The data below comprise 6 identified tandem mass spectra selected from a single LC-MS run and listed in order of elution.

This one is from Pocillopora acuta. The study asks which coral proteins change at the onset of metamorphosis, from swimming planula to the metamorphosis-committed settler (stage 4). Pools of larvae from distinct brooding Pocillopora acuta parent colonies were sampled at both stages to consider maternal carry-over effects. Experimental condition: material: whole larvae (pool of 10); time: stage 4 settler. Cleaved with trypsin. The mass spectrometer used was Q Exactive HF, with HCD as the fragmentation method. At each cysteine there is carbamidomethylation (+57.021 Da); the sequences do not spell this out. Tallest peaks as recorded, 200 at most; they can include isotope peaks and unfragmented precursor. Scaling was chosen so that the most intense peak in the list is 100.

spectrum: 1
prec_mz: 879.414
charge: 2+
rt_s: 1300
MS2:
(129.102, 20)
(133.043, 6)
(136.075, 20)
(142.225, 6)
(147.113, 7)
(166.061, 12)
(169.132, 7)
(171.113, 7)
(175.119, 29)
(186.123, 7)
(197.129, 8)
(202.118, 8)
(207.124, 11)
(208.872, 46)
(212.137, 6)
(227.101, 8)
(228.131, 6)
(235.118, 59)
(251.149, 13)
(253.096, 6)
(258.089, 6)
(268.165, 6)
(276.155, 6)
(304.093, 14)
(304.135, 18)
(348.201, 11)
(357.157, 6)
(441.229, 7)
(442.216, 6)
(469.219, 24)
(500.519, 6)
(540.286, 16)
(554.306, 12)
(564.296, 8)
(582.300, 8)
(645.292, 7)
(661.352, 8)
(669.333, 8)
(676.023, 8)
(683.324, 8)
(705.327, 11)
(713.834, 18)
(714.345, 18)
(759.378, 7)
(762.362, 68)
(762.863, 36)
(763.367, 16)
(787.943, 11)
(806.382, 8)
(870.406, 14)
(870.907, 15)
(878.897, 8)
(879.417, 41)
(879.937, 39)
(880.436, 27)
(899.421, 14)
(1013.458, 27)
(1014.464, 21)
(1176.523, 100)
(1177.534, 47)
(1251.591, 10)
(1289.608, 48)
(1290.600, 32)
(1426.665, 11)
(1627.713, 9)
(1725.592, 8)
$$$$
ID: FSPHIYNTEEHIDR
Estimated confidence: 99%
Mods: none | Bonds covered: 9 of 13
Matched peaks: 175.12 = y1, 540.29 = y4, 669.33 = y5, 899.42 = y7, 1013.46 = y8, 1176.52 = y9, 1289.61 = y10, 1426.67 = y11, 713.83 = y11^2, 762.36 = y12^2, 469.22 = b4, 582.30 = b5, 705.33 = y11-NH3^2, 564.30 = b5-H2O, 554.31 = a5, 870.41 = p-H2O^2, 879.42 = p^2, 207.12 = int(PH-CO), 235.12 = int(PH), 251.15 = int(HI), 348.20 = int(PHI), 136.08 = Y immonium, 762.86 = y12^2 M+1, 763.37 = y12^2 M+2, 870.91 = p-H2O^2 M+1, 1014.46 = y8 M+1, 1177.53 = y9 M+1, 1290.60 = y10 M+1

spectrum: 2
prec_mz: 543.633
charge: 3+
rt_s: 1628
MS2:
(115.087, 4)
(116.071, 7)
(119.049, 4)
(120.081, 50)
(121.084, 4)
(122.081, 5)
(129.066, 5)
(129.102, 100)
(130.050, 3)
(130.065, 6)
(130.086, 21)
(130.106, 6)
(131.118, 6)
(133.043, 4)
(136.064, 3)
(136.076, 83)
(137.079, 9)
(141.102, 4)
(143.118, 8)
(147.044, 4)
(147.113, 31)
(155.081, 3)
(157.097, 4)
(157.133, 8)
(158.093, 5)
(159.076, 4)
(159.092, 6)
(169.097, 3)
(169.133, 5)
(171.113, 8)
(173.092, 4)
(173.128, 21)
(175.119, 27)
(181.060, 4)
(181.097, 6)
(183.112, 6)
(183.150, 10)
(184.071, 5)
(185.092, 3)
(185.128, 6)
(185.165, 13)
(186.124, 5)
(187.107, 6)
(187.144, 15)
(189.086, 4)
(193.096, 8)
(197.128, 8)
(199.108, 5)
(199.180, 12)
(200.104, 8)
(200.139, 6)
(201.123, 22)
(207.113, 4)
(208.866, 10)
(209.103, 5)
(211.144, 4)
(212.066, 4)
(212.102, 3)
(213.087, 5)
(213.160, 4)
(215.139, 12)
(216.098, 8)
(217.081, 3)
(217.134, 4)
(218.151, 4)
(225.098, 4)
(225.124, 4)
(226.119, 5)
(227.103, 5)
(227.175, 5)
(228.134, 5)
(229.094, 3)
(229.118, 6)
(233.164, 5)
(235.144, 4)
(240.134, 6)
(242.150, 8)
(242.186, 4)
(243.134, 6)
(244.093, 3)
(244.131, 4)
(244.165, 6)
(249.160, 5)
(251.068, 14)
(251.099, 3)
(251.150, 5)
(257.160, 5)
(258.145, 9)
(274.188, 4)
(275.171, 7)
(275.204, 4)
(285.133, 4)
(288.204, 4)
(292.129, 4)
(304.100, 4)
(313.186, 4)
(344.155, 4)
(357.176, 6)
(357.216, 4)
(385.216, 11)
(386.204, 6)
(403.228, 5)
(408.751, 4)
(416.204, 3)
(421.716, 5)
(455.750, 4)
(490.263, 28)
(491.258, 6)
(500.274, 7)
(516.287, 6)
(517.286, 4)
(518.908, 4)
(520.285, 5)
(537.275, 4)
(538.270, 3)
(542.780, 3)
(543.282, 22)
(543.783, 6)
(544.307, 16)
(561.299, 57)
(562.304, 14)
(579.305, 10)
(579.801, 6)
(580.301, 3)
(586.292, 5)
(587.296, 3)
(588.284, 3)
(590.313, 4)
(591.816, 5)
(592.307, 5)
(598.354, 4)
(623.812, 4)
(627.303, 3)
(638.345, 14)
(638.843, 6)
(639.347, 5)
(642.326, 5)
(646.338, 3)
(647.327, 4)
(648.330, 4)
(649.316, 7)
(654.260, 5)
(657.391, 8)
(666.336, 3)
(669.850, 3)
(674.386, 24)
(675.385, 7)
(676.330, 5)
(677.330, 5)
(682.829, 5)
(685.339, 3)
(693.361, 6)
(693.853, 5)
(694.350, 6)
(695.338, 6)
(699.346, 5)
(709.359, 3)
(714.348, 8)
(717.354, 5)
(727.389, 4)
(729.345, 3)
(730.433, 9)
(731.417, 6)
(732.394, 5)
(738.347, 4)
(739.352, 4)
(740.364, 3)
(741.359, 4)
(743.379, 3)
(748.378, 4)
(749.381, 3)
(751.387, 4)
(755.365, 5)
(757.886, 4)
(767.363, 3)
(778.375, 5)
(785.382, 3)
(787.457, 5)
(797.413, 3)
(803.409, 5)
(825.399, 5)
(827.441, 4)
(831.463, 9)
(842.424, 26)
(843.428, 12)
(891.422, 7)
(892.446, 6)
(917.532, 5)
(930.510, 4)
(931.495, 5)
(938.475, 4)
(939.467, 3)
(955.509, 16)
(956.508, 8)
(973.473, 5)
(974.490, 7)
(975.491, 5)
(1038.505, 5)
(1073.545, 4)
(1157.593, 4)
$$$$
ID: LKDLQEDLLASQQK
Estimated confidence: 99%
Mods: none | Bonds covered: 10 of 13
Matched peaks: 147.11 = y1, 275.17 = y2, 403.23 = y3, 490.26 = y4, 561.30 = y5, 674.39 = y6, 694.35 = y12^2, 242.19 = b2, 357.22 = b3, 598.35 = b5, 842.42 = b7, 421.72 = b7^2, 955.51 = b8, 129.10 = y1-H2O, 130.09 = y1-NH3, 257.16 = y2-H2O, 258.15 = y2-NH3, 385.22 = y3-H2O, 386.20 = y3-NH3, 825.40 = b7-NH3, 938.48 = b8-NH3, 344.16 = int(SQQ), 357.18 = int(DLQ), 562.30 = y5 M+1, 675.39 = y6 M+1, 843.43 = b7 M+1, 956.51 = b8 M+1

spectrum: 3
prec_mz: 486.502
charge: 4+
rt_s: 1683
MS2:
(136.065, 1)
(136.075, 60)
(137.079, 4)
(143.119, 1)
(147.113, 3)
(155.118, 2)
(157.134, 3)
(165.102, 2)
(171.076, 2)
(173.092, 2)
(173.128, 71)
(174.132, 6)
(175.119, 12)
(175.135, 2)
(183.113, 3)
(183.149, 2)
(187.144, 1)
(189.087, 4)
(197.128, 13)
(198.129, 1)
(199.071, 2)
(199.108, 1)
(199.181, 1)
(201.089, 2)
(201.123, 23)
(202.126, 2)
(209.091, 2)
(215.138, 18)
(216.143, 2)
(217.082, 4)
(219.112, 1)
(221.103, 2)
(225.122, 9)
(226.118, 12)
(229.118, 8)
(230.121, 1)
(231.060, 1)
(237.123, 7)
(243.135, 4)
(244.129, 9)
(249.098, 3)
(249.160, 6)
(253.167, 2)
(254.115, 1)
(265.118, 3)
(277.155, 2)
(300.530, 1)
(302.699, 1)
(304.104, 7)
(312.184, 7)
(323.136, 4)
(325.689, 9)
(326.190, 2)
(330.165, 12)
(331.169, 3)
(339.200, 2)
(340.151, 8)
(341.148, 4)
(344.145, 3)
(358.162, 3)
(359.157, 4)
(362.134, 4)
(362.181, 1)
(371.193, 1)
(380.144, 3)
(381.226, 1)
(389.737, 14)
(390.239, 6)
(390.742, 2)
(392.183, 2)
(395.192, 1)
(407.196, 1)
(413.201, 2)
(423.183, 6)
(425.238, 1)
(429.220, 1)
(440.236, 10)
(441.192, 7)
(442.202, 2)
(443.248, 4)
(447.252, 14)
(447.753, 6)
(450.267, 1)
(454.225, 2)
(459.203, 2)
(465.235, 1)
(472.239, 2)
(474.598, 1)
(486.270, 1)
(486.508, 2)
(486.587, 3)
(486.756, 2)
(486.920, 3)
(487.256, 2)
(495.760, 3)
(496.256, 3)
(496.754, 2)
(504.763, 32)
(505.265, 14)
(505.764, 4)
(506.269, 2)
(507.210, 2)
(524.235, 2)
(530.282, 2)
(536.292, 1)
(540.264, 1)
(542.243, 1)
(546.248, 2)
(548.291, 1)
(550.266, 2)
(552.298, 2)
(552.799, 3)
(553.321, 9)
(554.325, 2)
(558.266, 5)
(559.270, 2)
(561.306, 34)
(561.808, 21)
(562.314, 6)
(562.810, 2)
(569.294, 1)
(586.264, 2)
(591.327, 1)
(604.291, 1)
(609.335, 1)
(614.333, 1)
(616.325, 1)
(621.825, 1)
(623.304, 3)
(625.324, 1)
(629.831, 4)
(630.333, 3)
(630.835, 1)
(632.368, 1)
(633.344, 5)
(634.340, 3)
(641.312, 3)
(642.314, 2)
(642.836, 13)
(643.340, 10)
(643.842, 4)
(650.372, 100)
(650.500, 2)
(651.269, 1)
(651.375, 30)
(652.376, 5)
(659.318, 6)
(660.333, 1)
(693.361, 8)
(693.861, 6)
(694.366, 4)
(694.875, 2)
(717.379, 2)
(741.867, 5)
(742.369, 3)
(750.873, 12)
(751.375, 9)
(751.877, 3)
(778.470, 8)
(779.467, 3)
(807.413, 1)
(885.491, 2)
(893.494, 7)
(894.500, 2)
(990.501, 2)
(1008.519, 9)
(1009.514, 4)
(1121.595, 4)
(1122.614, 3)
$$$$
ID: TVELDTYLDDKPIQHR
Estimated confidence: 99%
Mods: none | Bonds covered: 13 of 15
Matched peaks: 175.12 = y1, 440.24 = y3, 553.32 = y4, 650.37 = y5, 325.69 = y5^2, 778.47 = y6, 389.74 = y6^2, 893.49 = y7, 447.25 = y7^2, 1008.52 = y8, 504.76 = y8^2, 1121.60 = y9, 561.31 = y9^2, 642.84 = y10^2, 693.36 = y11^2, 750.87 = y12^2, 807.41 = y13^2, 201.12 = b2, 330.17 = b3, 443.25 = b4, 659.32 = b6, 536.29 = y4-NH3, 633.34 = y5-NH3, 381.23 = y6-NH3^2, 990.50 = y8-H2O, 495.76 = y8-H2O^2, 552.30 = y9-H2O^2, 552.80 = y9-NH3^2, 741.87 = y12-H2O^2, 183.11 = b2-H2O, 425.24 = b4-H2O, 540.26 = b5-H2O, 641.31 = b6-H2O, 173.13 = a2, 189.09 = int(DT-CO), 199.07 = int(DT-H2O), 215.14 = int(EL-CO), 217.08 = int(DT), 225.12 = int(EL-H2O), 229.12 = int(VE), 231.06 = int(DD), 237.12 = int(TY-CO), 243.14 = int(EL), 244.13 = int(DK), 249.16 = int(YL-CO), 265.12 = int(TY), 277.16 = int(YL), 339.20 = int(PIQ), 340.15 = int(ELD-H2O), 344.15 = int(LDD), 358.16 = int(ELD), 359.16 = int(DDK), 362.13 = int(DTY-H2O), 380.14 = int(DTY), 392.18 = int(YLD), 472.24 = int(LDDK), 507.21 = int(YLDD), 136.08 = Y immonium, 137.08 = Y immonium M+1, 174.13 = a2 M+1, 175.14 = a2 M+2, 202.13 = b2 M+1, 216.14 = int(EL-CO) M+1, 230.12 = int(VE) M+1, 326.19 = y5^2 M+1, 331.17 = b3 M+1, 390.24 = y6^2 M+1, 390.74 = y6^2 M+2, 447.75 = y7^2 M+1, 505.27 = y8^2 M+1, 505.76 = y8^2 M+2, 506.27 = y8^2 M+3, 554.33 = y4 M+1, 561.81 = y9^2 M+1, 562.31 = y9^2 M+2, 562.81 = y9^2 M+3, 642.31 = b6-H2O M+1, 643.34 = y10^2 M+1, 643.84 = y10^2 M+2, 651.38 = y5 M+1, 652.38 = y5 M+2, 693.86 = y11^2 M+1, 694.37 = y11^2 M+2, 742.37 = y12-H2O^2 M+1, 751.38 = y12^2 M+1, 751.88 = y12^2 M+2, 779.47 = y6 M+1, 894.50 = y7 M+1, 1009.51 = y8 M+1

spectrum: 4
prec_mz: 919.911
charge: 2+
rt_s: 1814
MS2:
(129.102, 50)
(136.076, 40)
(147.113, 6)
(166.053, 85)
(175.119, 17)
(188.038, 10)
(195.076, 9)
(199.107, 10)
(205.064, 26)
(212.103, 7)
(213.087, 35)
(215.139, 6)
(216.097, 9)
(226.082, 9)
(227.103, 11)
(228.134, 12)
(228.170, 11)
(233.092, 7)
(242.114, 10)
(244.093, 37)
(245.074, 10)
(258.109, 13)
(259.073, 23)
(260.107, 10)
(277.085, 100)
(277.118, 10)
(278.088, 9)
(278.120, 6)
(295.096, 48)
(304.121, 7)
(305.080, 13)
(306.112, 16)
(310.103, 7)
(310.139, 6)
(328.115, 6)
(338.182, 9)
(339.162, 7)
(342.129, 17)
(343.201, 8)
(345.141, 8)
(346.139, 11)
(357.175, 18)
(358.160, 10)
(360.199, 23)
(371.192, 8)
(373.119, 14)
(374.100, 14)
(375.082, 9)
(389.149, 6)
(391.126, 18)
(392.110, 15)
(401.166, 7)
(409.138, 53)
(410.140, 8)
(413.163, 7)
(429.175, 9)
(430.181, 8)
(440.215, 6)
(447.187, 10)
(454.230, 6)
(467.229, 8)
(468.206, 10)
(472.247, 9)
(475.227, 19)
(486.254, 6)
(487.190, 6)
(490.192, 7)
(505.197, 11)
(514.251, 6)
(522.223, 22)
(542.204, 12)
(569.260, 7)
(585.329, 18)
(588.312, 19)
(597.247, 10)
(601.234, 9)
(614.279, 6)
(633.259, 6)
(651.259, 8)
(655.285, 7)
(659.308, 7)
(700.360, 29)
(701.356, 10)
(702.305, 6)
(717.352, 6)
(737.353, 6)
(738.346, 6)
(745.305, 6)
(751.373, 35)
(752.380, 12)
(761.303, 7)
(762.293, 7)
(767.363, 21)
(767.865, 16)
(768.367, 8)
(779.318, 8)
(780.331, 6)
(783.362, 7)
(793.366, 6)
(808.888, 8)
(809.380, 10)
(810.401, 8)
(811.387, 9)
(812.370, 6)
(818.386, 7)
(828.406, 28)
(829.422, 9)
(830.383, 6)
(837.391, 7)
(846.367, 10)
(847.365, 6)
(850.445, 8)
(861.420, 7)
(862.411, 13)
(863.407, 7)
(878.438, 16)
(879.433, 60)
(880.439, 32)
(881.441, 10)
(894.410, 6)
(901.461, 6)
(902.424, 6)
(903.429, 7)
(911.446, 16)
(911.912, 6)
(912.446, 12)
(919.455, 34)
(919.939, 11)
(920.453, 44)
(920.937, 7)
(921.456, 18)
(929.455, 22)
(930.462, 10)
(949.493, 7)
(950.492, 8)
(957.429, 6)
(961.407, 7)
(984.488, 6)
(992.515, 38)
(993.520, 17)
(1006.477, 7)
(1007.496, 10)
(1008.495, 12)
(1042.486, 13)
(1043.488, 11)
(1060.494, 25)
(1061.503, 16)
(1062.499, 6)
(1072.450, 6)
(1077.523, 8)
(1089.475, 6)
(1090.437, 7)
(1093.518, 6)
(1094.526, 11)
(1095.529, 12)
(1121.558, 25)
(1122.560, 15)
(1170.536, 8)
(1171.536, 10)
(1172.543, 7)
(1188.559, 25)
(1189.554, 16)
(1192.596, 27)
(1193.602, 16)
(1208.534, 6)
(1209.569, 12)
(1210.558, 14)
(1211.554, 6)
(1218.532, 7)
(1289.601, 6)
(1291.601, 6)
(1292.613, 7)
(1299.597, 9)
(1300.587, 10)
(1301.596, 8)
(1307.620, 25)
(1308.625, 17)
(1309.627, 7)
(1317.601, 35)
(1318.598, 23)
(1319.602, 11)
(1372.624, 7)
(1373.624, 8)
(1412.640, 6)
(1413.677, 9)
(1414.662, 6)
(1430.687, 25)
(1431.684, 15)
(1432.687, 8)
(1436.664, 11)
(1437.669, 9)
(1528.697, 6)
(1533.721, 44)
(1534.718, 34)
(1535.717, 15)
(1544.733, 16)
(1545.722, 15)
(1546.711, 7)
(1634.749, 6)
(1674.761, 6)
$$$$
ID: GM[Oxidation]TPEDAELQYLDNAR
Estimated confidence: 99%
Mods: oxidation on M2 | Bonds covered: 13 of 15
Matched peaks: 175.12 = y1, 360.20 = y3, 475.23 = y4, 588.31 = y5, 751.37 = y6, 879.43 = y7, 992.52 = y8, 1121.56 = y9, 1192.60 = y10, 1307.62 = y11, 1436.66 = y12, 1533.72 = y13, 767.36 = y13^2, 205.06 = b2, 306.11 = b3, 861.42 = y7-H2O, 862.41 = y7-NH3, 1289.60 = y11-H2O, 808.89 = y14-H2O^2, 809.38 = y14-NH3^2, 242.11 = b3-CH4SO, 468.21 = b5-CH4SO, 342.13 = int(PED), 371.19 = int(ELQ), 136.08 = Y immonium, 752.38 = y6 M+1, 767.87 = y13^2 M+1, 768.37 = y13^2 M+2, 880.44 = y7 M+1, 881.44 = y7 M+2, 993.52 = y8 M+1, 1122.56 = y9 M+1, 1193.60 = y10 M+1, 1308.63 = y11 M+1, 1309.63 = y11 M+2, 1437.67 = y12 M+1, 1534.72 = y13 M+1, 1535.72 = y13 M+2

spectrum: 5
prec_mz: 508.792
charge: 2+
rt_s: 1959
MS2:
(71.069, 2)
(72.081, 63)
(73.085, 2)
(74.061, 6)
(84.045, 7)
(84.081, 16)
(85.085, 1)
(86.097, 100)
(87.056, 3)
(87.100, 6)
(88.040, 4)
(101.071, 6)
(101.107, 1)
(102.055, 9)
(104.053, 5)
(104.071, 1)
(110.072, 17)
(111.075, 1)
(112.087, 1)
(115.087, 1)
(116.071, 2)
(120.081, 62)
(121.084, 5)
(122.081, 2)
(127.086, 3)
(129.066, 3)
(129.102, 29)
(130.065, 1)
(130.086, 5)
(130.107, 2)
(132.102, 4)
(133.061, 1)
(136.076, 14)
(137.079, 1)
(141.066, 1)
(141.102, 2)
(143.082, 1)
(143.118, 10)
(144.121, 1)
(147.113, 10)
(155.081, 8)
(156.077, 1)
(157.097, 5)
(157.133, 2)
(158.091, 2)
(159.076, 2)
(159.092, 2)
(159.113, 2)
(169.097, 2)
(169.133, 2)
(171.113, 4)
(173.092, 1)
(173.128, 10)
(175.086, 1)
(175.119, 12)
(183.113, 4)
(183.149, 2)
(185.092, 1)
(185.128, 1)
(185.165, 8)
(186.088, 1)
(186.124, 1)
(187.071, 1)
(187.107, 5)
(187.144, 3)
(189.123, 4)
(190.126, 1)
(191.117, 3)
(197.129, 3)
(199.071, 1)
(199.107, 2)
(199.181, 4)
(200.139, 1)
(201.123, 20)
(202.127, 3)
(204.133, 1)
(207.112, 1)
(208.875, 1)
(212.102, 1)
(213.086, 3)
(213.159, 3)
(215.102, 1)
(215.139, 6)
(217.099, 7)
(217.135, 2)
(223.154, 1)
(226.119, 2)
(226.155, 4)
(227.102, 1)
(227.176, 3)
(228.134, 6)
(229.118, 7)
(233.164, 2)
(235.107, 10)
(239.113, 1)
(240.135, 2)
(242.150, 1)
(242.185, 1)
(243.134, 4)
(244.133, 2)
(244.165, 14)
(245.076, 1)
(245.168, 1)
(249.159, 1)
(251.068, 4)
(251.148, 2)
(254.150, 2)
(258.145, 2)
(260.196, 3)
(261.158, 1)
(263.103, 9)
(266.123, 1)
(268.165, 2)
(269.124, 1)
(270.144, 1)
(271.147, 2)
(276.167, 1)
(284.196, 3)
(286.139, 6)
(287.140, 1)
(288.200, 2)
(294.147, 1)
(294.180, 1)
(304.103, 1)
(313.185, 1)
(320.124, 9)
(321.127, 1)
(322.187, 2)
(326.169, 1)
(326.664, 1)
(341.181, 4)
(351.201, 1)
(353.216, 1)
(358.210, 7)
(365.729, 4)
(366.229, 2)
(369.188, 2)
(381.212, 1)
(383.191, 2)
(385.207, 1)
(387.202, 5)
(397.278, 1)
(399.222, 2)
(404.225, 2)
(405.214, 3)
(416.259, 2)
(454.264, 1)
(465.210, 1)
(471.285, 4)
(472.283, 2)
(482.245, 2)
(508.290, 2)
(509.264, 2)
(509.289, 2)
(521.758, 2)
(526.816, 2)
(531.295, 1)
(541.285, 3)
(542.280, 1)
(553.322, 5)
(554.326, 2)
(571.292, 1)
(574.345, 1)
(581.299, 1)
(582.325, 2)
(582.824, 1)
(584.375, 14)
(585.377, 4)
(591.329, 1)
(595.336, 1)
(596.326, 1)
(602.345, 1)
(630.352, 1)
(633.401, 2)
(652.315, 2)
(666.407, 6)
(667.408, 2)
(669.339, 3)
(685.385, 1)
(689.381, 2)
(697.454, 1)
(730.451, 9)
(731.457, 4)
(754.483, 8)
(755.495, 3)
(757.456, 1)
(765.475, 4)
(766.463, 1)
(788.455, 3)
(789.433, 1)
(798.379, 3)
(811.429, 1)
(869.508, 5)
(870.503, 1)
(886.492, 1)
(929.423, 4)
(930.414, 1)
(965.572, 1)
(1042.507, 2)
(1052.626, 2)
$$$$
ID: FDGILLNPK
Estimated confidence: 99%
Mods: none | Bonds covered: 7 of 8
Matched peaks: 147.11 = y1, 244.17 = y2, 358.21 = y3, 584.38 = y5, 697.45 = y6, 754.48 = y7, 869.51 = y8, 263.10 = b2, 320.12 = b3, 129.10 = y1-H2O, 130.09 = y1-NH3, 226.16 = y2-H2O, 341.18 = y3-NH3, 454.26 = y4-NH3, 235.11 = a2, 284.20 = int(GIL), 286.14 = int(DGI), 397.28 = int(GILL), 399.22 = int(DGIL), 84.08 = K-NH3 immonium, 86.10 = L/I immonium, 87.06 = N immonium, 88.04 = D immonium, 101.11 = K immonium, 120.08 = F immonium, 85.09 = K-NH3 immonium M+1, 87.10 = L/I immonium M+1, 121.08 = F immonium M+1, 130.11 = y1-H2O M+1, 245.17 = y2 M+1, 287.14 = int(DGI) M+1, 321.13 = b3 M+1, 585.38 = y5 M+1
Likely interfering peptide: AGVIESSLVLHQLR [z=3] - 129.07 = b2, 175.12 = y1, 228.13 = b3, 288.20 = y2, 416.26 = y3, 553.32 = y4, 666.41 = y5, 765.48 = y6, 1052.63 = y9

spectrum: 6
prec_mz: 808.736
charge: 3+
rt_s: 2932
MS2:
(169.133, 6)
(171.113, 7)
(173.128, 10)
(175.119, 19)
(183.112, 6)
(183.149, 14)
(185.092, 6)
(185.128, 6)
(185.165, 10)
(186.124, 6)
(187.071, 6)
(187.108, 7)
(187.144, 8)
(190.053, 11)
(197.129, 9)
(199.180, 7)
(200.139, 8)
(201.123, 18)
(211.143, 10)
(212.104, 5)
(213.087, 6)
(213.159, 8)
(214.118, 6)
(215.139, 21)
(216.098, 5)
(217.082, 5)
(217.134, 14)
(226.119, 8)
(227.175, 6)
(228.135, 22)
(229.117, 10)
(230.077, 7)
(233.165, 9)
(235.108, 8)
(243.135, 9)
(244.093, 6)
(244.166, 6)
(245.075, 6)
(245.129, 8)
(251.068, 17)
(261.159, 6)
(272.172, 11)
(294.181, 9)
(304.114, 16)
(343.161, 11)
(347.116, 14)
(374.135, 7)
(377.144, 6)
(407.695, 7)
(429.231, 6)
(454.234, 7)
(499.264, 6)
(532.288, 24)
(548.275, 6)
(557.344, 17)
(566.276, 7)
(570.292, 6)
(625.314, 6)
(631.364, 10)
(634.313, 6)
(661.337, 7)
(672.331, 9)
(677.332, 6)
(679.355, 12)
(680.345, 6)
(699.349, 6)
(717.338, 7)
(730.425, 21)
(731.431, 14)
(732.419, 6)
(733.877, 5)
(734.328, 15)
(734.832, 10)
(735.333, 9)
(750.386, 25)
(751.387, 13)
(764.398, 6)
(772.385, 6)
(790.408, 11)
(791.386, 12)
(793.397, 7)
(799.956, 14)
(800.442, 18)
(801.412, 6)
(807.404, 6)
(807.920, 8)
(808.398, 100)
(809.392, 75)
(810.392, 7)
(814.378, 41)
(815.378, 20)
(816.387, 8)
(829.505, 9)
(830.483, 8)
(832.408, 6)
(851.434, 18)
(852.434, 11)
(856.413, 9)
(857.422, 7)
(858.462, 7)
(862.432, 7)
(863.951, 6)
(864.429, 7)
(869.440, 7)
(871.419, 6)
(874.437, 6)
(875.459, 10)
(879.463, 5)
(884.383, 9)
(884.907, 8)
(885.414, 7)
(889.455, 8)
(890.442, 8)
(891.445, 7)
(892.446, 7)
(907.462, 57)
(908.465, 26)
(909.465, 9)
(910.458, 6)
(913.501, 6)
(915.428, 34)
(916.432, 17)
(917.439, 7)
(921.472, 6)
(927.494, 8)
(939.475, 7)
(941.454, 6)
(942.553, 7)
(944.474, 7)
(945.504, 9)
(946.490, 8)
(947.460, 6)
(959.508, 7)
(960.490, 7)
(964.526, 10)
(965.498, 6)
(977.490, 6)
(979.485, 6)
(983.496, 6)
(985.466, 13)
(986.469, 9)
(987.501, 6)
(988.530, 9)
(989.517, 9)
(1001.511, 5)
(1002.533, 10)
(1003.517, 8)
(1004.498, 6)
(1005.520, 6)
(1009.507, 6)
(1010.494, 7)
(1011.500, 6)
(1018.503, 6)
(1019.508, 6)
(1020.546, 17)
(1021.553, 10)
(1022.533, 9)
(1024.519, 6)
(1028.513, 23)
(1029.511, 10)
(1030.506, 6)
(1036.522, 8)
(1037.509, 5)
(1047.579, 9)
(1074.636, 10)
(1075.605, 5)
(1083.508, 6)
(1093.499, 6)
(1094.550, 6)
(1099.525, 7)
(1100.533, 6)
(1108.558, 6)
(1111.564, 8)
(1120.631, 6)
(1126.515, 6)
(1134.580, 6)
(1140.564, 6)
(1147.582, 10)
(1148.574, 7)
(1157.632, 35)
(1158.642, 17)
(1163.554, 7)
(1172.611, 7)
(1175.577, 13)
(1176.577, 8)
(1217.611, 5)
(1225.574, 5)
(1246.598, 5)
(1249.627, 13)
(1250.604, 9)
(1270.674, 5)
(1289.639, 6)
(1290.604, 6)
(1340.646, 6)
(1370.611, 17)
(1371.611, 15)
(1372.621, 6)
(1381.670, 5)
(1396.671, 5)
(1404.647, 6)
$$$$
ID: NVQHSLEVINDFLTPM[Oxidation]EFFK
Estimated confidence: 99%
Mods: oxidation on M16 | Bonds covered: 13 of 19
Matched peaks: 294.18 = y2, 570.29 = y4, 717.34 = y5, 814.38 = y6, 407.70 = y6^2, 915.43 = y7, 1028.51 = y8, 1175.58 = y9, 1290.60 = y10, 1404.65 = y11, 214.12 = b2, 566.28 = b5, 679.36 = b6, 907.46 = b8, 454.23 = b8^2, 1020.55 = b9, 1134.58 = b10, 1249.63 = b11, 625.31 = b11^2, 1396.67 = b12, 750.39 = y6-CH4SO, 851.43 = y7-CH4SO, 1010.49 = y8-H2O, 1340.65 = y11-CH4SO, 864.43 = y14-H2O^2, 661.34 = b6-H2O, 889.46 = b8-H2O, 890.44 = b8-NH3, 1002.53 = b9-H2O, 1003.52 = b9-NH3, 186.12 = a2, 879.46 = a8, 343.16 = int(IND), 374.14 = int(PM[Oxidation]E), 377.14 = int(NDF), 429.23 = int(SLEV), 751.39 = y6-CH4SO M+1, 815.38 = y6 M+1, 816.39 = y6 M+2, 852.43 = y7-CH4SO M+1, 891.45 = b8-NH3 M+1, 892.45 = b8-NH3 M+2, 908.47 = b8 M+1, 909.47 = b8 M+2, 916.43 = y7 M+1, 917.44 = y7 M+2, 1011.50 = y8-H2O M+1, 1021.55 = b9 M+1, 1029.51 = y8 M+1, 1030.51 = y8 M+2, 1176.58 = y9 M+1